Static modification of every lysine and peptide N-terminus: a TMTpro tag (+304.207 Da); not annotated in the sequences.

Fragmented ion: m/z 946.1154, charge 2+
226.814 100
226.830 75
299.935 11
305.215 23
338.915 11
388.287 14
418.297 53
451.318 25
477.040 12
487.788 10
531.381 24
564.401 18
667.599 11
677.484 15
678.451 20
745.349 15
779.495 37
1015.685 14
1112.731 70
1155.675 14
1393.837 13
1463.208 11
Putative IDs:
1) IIFTPPQILLK | 0.99
Mods: only the fixed ones; Formula: C80[13C]14H157N15[15N]4O20; Precursor mass error: -2.2 ppm; Backbone bonds with an ion: 8 of 10; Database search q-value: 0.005; Protein's organism: Bdellovibrio bacteriovorus; Measured neutral mass: 1890.216 Da; Stretches of unproven order: P6-I8
Peak labels:
mz,ion
1112.731,y7+
418.297,b1+
779.495,b4+
451.318,y1+
531.381,b2+
305.215,cleaved tag
678.451,b3+
564.401,y2+
677.484,y3+
1015.685,y6+

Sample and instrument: Species of origin: Bdellovibrio bacteriovorus HD100. Sample conditions: strain: HD100 and K-12 MG1655; material: cell pellet; genotype: wild type; medium: Ca/HEPES buffer. Enzymatic digestion was performed using trypsin. Acquisition was done on Orbitrap Fusion Lumos.